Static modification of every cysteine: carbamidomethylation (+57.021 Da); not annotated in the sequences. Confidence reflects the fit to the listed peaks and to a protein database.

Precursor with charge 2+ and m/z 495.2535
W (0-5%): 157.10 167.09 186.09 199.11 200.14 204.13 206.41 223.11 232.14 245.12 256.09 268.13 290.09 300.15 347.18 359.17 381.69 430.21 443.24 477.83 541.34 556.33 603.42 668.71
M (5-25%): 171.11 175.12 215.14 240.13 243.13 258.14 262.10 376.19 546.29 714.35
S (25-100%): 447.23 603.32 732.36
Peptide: SGLEGVANSR (confidence 99%)
Elemental formula: C39H68N14O16
Error: -1.3 ppm
Source protein: TldD/PmbA family protein (PA2529, Q9I0V4)
Location: 334-343
Order taken from the database: S1-L3, N8-S9
Identified fragments: y1 at 175.12; y3 at 376.19; y4 at 447.23; y5 at 546.29; y6 at 603.32; y7 at 732.36; b3 at 258.14; y2-NH3 at 245.12; y3-NH3 at 359.17; y4-NH3 at 430.21; y7-H2O at 714.35; b3-H2O at 240.13; int. GV at 157.10; int. GL at 171.11; int. AN at 186.09; int. LE-CO at 215.14; int. LE at 243.13; int. GLE at 300.15

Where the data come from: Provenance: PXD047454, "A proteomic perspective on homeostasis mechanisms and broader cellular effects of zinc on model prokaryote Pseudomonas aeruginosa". Sampled organism(s): Pseudomonas aeruginosa PAO1. Experimental condition: material: cells; medium: M9 minimal medium; time: 16 h (mid-log phase). Digestion: trypsin. Measurements were performed with Q Exactive as the instrument.